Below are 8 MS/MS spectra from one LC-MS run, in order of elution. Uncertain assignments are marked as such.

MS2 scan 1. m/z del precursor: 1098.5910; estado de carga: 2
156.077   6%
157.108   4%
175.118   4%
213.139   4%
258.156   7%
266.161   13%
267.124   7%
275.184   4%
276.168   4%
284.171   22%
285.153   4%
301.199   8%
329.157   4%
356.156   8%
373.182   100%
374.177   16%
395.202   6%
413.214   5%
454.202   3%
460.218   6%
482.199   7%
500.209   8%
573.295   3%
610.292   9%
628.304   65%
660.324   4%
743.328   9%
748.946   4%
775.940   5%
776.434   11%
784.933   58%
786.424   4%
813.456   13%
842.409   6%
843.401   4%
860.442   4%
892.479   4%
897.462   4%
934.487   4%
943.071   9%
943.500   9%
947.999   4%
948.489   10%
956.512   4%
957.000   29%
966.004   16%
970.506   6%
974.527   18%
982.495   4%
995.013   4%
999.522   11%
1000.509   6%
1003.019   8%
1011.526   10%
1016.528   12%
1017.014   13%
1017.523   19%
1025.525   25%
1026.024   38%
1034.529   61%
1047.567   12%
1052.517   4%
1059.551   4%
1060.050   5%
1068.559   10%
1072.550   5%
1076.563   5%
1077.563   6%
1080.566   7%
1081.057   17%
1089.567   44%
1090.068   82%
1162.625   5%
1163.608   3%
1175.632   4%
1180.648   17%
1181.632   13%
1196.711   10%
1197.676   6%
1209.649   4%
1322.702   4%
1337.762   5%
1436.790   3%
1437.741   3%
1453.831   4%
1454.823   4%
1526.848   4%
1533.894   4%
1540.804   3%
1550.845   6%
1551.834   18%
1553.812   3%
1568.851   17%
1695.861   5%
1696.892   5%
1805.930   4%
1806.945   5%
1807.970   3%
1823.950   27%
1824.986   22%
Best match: RTDSLSSLRPIKVDSQEHK [confident, 99%]
Molecular formula: C92H158N30O32 | Bonds covered: 14 of 18 | Residues whose order the peaks leave open: R1-T2, S7-L8, P10-I11, S15-Q16
Fragment assignments:
| m/z | ion |
|---|---|
| 258.16 | b(2)+ |
| 266.16 | y(2)-H2O+ |
| 284.17 | y(2)+ |
| 356.16 | b(3)-NH3+ |
| 373.18 | b(3)+ |
| 395.20 | y(3)-H2O+ |
| 413.21 | y(3)+ |
| 460.22 | b(4)+ |
| 482.20 | internal-SQEH |
| 573.30 | b(5)+ |
| 610.29 | y(5)-H2O+ |
| 628.30 | y(5)+ |
| 660.32 | b(6)+ |
| 743.33 | y(6)+ |
| 775.94 | b(14)-H2O++ |
| 776.43 | b(14)-NH3++ |
| 784.93 | b(14)++ |
| 842.41 | y(7)+ |
| 843.40 | b(8)-NH3+ |
| 860.44 | b(8)+ |
| 892.48 | b(16)++ |
| 948.00 | b(17)-H2O++ |
| 948.49 | b(17)-NH3++ |
| 957.00 | b(17)++ |
| 970.51 | y(8)+ |
| 999.52 | b(9)-NH3+ |
| 1011.53 | y(18)-H2O++ |
| 1016.53 | b(9)+ |
| 1017.01 | b(18)-NH3++ |
| 1017.52 | b(18)-NH3++ isotope |
| 1025.53 | b(18)++ |
| 1026.02 | b(18)++ isotope |
| 1089.57 | prec-H2O++ |
| 1090.07 | prec-NH3++ |
| 1162.63 | y(10)-H2O+ |
| 1163.61 | y(10)-NH3+ |
| 1180.65 | y(10)+ |
| 1209.65 | b(11)-NH3+ |
| 1337.76 | b(12)-NH3+ |
| 1436.79 | b(13)-NH3+ |
| 1453.83 | b(13)+ |
| 1454.82 | b(13)+ isotope |
| 1550.85 | b(14)-H2O+ |
| 1551.83 | b(14)-NH3+ |
| 1568.85 | b(14)+ |
| 1806.95 | y(16)-NH3+ |

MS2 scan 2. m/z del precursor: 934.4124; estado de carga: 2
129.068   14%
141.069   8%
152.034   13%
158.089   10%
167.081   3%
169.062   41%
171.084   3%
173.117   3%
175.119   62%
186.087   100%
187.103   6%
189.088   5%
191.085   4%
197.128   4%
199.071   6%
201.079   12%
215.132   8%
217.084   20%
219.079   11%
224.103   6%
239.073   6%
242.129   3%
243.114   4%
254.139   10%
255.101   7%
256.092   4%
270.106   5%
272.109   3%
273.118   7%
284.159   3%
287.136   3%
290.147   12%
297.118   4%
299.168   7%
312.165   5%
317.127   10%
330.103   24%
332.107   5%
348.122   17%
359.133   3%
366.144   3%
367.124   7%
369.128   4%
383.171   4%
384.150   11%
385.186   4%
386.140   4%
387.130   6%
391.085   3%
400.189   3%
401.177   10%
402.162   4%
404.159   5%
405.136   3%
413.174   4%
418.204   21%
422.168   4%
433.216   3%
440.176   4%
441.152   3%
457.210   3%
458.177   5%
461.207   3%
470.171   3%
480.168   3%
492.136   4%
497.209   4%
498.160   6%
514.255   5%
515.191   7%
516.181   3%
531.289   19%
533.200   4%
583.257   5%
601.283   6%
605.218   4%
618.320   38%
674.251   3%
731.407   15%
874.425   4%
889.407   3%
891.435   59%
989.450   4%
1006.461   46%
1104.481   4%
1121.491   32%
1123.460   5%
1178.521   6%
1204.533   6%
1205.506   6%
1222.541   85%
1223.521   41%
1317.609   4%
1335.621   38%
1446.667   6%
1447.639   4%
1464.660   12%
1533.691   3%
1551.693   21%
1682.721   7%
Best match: GQMSEITDDC[Carbamidomethyl]LSLQDR [confident, 99%]
Molecular formula: C73H122N22O31S2 | Bonds covered: 14 of 15 | Residues whose order the peaks leave open: G1-Q2
Fragment assignments:
| m/z | ion |
|---|---|
| 169.06 | b(2)-NH3+ |
| 175.12 | y(1)+ |
| 186.09 | b(2)+ |
| 191.09 | internal-MS-CO |
| 219.08 | internal-MS |
| 273.12 | y(2)-NH3+ |
| 290.15 | y(2)+ |
| 317.13 | b(3)+ |
| 332.11 | internal-TDD |
| 348.12 | internal-MSE |
| 387.13 | b(4)-NH3+ |
| 400.19 | y(3)-H2O+ |
| 401.18 | y(3)-NH3+ |
| 404.16 | b(4)+ |
| 418.20 | y(3)+ |
| 461.21 | internal-MSEI |
| 492.14 | internal-TDDC[Carbamidomethyl] |
| 514.26 | y(4)-NH3+ |
| 515.19 | b(5)-H2O+ |
| 516.18 | b(5)-NH3+ |
| 531.29 | y(4)+ |
| 533.20 | b(5)+ |
| 618.32 | y(5)+ |
| 731.41 | y(6)+ |
| 891.44 | y(7)+ |
| 1006.46 | y(8)+ |
| 1121.49 | y(9)+ |
| 1204.53 | y(10)-H2O+ |
| 1205.51 | y(10)-NH3+ |
| 1222.54 | y(10)+ |
| 1317.61 | y(11)-H2O+ |
| 1335.62 | y(11)+ |
| 1447.64 | y(12)-NH3+ |
| 1464.66 | y(12)+ |
| 1533.69 | y(13)-H2O+ |
| 1551.69 | y(13)+ |
| 1682.72 | y(14)+ |

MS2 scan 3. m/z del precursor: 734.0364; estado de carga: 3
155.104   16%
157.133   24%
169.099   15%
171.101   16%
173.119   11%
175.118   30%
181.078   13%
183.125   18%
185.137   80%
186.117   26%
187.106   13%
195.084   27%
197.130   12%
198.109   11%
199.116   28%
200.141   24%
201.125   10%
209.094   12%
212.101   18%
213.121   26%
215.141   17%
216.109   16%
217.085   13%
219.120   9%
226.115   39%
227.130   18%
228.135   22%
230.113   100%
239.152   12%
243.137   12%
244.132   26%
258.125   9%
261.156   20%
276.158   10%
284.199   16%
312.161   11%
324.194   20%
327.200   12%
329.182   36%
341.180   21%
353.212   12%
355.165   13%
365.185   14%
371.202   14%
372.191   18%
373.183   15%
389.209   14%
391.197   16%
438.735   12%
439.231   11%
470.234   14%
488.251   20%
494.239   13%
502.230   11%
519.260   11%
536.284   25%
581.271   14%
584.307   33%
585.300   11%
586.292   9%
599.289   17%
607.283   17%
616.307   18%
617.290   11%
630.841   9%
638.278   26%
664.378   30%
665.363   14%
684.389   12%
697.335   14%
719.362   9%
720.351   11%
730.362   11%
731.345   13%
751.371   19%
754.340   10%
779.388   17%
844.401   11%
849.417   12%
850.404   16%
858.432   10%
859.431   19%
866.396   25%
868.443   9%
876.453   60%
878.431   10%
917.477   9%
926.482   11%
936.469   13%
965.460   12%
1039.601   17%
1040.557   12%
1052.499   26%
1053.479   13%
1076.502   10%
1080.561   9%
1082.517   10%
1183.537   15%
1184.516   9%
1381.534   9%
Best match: TQVFKDFSELEPDKFQNK [confident, 99%]
Molecular formula: C100H150N24O32 | Bonds covered: 9 of 17 | Residues whose order the peaks leave open: T1-Q2, F4-D6, F7-E9, L10-E11, P12-D13, N17-K18
Fragment assignments:
| m/z | ion |
|---|---|
| 212.10 | b(2)-H2O+ |
| 230.11 | b(2)+ |
| 244.13 | y(2)-NH3+ |
| 261.16 | y(2)+ |
| 312.16 | b(3)-NH3+ |
| 329.18 | b(3)+ |
| 341.18 | internal-PDK |
| 371.20 | y(3)-H2O+ |
| 372.19 | y(3)-NH3+ |
| 389.21 | y(3)+ |
| 391.20 | internal-FKD |
| 438.74 | y(7)++ |
| 488.25 | internal-PDKF |
| 494.24 | y(8)-H2O++ |
| 519.26 | y(4)-NH3+ |
| 536.28 | y(4)+ |
| 616.31 | internal-PDKFQ |
| 664.38 | y(5)+ |
| 719.36 | b(6)+ |
| 849.42 | b(7)-NH3+ |
| 858.43 | y(7)-H2O+ |
| 859.43 | y(7)-NH3+ |
| 876.45 | y(7)+ |
| 936.47 | y(15)++ |
| 1082.52 | b(9)+ |

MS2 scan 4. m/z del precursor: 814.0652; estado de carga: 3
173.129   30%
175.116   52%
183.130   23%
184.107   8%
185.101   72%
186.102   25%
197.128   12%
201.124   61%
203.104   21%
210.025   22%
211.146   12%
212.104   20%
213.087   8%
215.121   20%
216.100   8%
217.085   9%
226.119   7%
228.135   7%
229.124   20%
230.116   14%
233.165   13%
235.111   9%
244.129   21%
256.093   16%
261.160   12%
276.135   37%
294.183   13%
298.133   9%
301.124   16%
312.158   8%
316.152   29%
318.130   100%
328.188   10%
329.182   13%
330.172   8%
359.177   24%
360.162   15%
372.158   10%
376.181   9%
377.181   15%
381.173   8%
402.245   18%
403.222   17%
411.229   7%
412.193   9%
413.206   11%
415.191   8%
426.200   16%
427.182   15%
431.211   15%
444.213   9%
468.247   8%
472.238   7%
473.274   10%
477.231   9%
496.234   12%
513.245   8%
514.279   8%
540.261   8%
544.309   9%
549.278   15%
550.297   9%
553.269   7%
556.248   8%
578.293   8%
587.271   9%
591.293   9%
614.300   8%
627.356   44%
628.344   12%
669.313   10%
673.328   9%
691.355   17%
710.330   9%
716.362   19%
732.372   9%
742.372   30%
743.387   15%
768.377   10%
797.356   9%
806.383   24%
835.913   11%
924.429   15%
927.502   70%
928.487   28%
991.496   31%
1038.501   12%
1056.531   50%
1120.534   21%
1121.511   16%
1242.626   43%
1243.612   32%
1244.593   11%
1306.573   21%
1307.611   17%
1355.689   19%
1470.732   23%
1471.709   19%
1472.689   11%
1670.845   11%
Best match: TTDIFQTVDLWEGKDM[Oxidation]AAVQR [confident, 99%]
Molecular formula: C106H166N28O36S | Bonds covered: 11 of 20 | Residues whose order the peaks leave open: Q6-W11, G13-K14, M16-A17, V19-Q20
Fragment assignments:
| m/z | ion |
|---|---|
| 175.12 | y(1)+ |
| 203.10 | b(2)+ |
| 318.13 | b(3)+ |
| 402.25 | y(3)+ |
| 413.21 | b(4)-H2O+ |
| 431.21 | b(4)+ |
| 473.27 | y(4)+ |
| 578.29 | b(5)+ |
| 627.36 | y(6)-CH4SO+ |
| 691.36 | y(6)+ |
| 806.38 | y(7)+ |
| 927.50 | y(9)-CH4SO+ |
| 991.50 | y(9)+ |
| 1120.53 | y(10)+ |
| 1242.63 | y(11)-CH4SO+ |
| 1470.73 | y(13)-CH4SO+ |
| 1670.85 | y(15)-CH4SO+ |

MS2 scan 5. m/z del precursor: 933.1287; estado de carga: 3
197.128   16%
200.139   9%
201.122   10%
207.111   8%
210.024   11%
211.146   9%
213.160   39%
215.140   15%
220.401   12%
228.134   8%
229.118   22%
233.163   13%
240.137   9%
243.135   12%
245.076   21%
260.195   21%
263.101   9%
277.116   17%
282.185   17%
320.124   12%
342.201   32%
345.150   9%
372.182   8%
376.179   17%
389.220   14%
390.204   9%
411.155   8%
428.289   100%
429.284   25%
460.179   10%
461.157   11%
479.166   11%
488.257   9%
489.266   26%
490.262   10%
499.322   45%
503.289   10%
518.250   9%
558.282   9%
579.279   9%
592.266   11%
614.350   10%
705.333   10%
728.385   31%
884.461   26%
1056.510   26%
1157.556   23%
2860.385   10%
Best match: IVEFLQSFDEITAM[Oxidation]TGDGVNDAPALK [fairly confident, 90%]
Molecular formula: C123H193N29O43S | Bonds covered: 8 of 25 | Residues whose order the peaks leave open: I1-V2, L5-V19, P23-A24, L25-K26
Fragment assignments:
| m/z | ion |
|---|---|
| 213.16 | b(2)+ |
| 260.20 | y(2)+ |
| 320.12 | internal-TAM[Oxidation] |
| 342.20 | b(3)+ |
| 389.22 | internal-FLQ |
| 390.20 | internal-EFL |
| 428.29 | y(4)+ |
| 489.27 | b(4)+ |
| 499.32 | y(5)+ |
| 614.35 | y(6)+ |
| 728.39 | y(7)+ |

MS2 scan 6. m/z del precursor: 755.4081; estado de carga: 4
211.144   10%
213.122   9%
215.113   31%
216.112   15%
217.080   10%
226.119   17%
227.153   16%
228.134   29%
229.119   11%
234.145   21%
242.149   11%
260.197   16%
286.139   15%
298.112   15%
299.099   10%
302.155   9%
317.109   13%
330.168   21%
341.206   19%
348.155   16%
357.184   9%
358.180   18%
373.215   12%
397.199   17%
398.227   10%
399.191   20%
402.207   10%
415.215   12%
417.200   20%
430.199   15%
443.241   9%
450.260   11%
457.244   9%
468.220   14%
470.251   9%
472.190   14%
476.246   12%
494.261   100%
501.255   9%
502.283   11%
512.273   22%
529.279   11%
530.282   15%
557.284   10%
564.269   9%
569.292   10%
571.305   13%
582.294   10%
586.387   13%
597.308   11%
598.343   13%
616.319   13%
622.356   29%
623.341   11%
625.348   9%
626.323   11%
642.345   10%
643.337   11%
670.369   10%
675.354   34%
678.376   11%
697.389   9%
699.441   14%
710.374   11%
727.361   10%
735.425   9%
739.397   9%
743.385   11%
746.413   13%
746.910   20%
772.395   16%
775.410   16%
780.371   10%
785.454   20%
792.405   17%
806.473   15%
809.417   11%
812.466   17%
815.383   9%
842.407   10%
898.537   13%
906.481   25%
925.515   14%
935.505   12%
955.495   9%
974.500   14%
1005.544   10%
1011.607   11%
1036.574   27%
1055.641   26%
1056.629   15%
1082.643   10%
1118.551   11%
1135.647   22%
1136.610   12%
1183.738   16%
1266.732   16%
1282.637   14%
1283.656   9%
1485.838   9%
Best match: SITDIINIGIGGSDLGPLM[Oxidation]VTEALKPYSK [fairly confident, 90%]
Molecular formula: C134H224N32O44S | Bonds covered: 12 of 28 | Residues whose order the peaks leave open: S1-T3, I6-L15, P17-M19, A23-L24, P26-Y27, S28-K29
Fragment assignments:
| m/z | ion |
|---|---|
| 228.13 | internal-GIG |
| 234.15 | y(2)+ |
| 286.14 | internal-DLG |
| 317.11 | internal-GGSD |
| 330.17 | internal-ITD |
| 348.16 | internal-PYS |
| 358.18 | internal-PLM[Oxidation] |
| 399.19 | b(4)-H2O+ |
| 417.20 | b(4)+ |
| 476.25 | y(4)-H2O+ |
| 494.26 | y(4)+ |
| 502.28 | a(5)+ |
| 512.27 | b(5)-H2O+ |
| 530.28 | b(5)+ |
| 622.36 | y(5)+ |
| 625.35 | b(6)-H2O+ |
| 739.40 | b(7)-H2O+ |
| 746.91 | y(13)++ |
| 775.41 | y(14)++ |
| 806.47 | y(7)+ |
| 906.48 | y(26)+++ |
| 935.51 | y(8)+ |
| 1036.57 | y(9)+ |
| 1135.65 | y(10)+ |
| 1136.61 | b(12)-H2O+ |
| 1485.84 | y(14)-CH4SO+ |

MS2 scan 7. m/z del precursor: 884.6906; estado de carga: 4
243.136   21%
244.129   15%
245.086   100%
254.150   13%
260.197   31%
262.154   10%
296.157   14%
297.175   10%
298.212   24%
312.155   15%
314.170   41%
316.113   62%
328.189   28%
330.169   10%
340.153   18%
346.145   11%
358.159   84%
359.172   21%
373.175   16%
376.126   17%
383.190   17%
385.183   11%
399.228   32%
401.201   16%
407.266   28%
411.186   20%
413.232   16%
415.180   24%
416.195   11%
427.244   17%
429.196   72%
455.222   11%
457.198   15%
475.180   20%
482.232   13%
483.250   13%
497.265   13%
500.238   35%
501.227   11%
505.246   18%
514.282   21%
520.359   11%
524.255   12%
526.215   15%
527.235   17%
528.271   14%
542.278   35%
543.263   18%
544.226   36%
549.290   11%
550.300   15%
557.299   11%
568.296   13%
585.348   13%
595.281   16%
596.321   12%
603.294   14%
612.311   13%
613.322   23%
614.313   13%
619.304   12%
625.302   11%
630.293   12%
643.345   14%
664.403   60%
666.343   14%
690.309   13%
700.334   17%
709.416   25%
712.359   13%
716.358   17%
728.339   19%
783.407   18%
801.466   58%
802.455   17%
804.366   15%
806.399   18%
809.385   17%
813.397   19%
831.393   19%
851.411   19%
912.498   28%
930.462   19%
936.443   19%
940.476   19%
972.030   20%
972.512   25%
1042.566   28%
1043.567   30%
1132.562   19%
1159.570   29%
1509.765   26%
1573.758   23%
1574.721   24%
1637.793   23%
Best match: DLADELALVDVMEDKLKGEM[Oxidation]M[Oxidation]DLQHGSLFLK [tentative, 55%]; DLADELALVDVM[Oxidation]EDKLKGEMM[Oxidation]DLQHGSLFLK [doubtful, 20%]; DLADELALVDVM[Oxidation]EDKLKGEM[Oxidation]MDLQHGSLFLK [doubtful, 15%]
Fragment assignments (first sequence):
| m/z | ion |
|---|---|
| 260.20 | y(2)+ |
| 407.27 | y(3)+ |
| 415.18 | b(4)+ |
| 520.36 | y(4)+ |
| 526.22 | b(5)-H2O+ |
| 544.23 | b(5)+ |
| 664.40 | y(6)+ |
| 728.34 | b(7)+ |
| 801.47 | y(7)+ |
| 912.50 | y(8)-NH3+ |
| 1637.79 | y(14)+ |

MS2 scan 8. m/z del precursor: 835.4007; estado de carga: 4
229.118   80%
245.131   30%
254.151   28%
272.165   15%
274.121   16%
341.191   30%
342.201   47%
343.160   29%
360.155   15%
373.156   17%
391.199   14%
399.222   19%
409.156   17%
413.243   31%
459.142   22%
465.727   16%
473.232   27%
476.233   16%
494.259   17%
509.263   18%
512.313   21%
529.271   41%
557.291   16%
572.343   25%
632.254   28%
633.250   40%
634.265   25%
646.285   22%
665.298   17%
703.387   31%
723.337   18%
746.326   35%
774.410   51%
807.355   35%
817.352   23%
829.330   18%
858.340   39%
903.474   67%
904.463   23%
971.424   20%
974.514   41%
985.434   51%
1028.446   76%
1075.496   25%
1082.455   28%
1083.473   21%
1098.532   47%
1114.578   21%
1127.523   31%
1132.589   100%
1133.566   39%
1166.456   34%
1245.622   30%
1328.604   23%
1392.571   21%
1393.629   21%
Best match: VEIVAINDPFIDLNYMVYM[Oxidation]FQYDSTHGK [fairly confident, 85%]
Molecular formula: C153H224N34O46S2 | Bonds covered: 8 of 27 | Residues whose order the peaks leave open: V1-E2, V4-A5, I6-M16, Y18-Q21, Y22-D23, S24-T25, H26-K28
Fragment assignments:
| m/z | ion |
|---|---|
| 229.12 | b(2)+ |
| 341.19 | y(3)+ |
| 342.20 | b(3)+ |
| 512.31 | b(5)+ |
| 529.27 | y(5)+ |
| 746.33 | y(12)++ |
| 807.36 | y(7)+ |
| 1392.57 | y(11)+ |

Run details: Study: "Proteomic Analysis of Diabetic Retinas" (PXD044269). The sample was taken from Mus musculus. Sample conditions: strain: C57BL/6J; material: retina; extract: global proteome (no glycan enrichment). Peptides were generated by digestion with trypsin. Measurements were performed with LTQ Orbitrap Velos as the instrument.